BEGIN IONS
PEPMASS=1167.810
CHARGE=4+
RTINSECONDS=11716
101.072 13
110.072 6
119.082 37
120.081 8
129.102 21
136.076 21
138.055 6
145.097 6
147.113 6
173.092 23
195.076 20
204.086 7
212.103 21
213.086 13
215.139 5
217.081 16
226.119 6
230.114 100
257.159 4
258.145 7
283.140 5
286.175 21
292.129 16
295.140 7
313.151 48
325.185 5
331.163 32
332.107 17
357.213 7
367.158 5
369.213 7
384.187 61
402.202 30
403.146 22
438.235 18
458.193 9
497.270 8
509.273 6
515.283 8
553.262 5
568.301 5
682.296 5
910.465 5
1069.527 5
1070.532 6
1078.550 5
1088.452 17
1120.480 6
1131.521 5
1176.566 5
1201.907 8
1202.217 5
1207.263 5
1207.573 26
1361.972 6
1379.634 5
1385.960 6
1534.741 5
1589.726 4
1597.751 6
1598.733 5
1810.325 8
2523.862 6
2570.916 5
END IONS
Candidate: TQTAIASEDMPNTLTEAEKLLTQHENIKNEIDNYEEDYQK picked at isotope +1
Posterior probability: 85%
Chemical formula: C198H312N52O76S | Calculated mass: 4666.1868 Da | Share of listed intensity explained: 68% | Backbone bonds with an ion: 9 of 39 | Protein: Spectrin beta chain, non-erythrocytic 1 (SPTBN1, Q01082) | Protein positions: 1081-1120 | Residues the ladder does not order: T1-Q2, A6-L14, T15-D32, N33-E36, Y38-Q39
Assignments: immonium Q at 101.072, immonium H at 110.072, y1-H2O at 129.102, immonium Y at 136.076, TA-CO internal at 145.097, y1 at 147.113, TA internal at 173.092, b2-H2O at 212.103, b2-NH3 at 213.086, TL internal at 215.139, SE internal at 217.081, b2 at 230.114, y2-H2O at 257.159, y2-NH3 at 258.145, TAI internal at 286.175, YQ internal at 292.129, b3-H2O at 313.151, b3 at 331.163, SED internal at 332.107, TAIA internal at 357.213, b4-H2O at 384.187, b4 at 402.202, ASED internal at 403.146, y3 at 438.235, b5-H2O at 497.270, b5 at 515.283, y4 at 553.262, y8 at 1088.452, y26^2 at 1597.751

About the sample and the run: Biological source: Homo sapiens. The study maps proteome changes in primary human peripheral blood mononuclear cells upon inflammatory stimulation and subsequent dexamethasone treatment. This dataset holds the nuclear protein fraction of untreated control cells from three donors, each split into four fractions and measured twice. The sample: material: peripheral blood mononuclear cells; treatment: untreated control; extract: nuclear proteins; method: Q Exactive LC-MS/MS. enzyme=trypsin. Precursors were fragmented using HCD.